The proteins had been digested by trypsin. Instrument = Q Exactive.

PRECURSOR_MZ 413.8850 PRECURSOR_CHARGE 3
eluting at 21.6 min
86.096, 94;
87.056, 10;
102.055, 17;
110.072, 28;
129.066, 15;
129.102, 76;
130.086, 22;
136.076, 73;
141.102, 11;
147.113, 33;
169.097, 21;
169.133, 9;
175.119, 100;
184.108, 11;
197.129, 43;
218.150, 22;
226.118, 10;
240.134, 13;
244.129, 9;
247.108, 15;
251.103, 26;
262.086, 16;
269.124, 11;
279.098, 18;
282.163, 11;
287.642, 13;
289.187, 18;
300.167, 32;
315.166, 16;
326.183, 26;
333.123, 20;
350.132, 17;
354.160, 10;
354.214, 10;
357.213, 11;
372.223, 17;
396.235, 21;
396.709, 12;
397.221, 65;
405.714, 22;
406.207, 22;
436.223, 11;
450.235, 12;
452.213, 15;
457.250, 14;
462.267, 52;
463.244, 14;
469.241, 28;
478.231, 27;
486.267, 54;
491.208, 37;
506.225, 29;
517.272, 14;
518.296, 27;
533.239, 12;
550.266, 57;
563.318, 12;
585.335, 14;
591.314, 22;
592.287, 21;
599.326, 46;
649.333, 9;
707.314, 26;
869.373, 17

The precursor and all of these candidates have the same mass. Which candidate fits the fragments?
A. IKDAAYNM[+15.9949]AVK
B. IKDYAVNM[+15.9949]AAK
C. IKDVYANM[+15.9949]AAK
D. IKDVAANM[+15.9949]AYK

Chosen: B (IKDYAVNM[+15.9949]AAK).

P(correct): 99%
Peak identities: y1 +K (147.11), y2 +A (218.15), y3 +A (289.19), y4 +M[+15.9949] (436.22), y5 +N (550.27), y6 +V (649.33), b3 +IKD (357.21), b5 +YA (591.31), y1-H2O (129.10), y1-NH3 (130.09), y4-CH4SO (372.22), y5-CH4SO (486.27), y5-NH3 (533.24), y6-CH4SO (585.34), a5 (563.32), NM[+15.9949]A internal (333.12), DYA internal (350.13), KDYA internal (478.23), imm(L/I) (86.10), imm(N) (87.06), imm(Y) (136.08)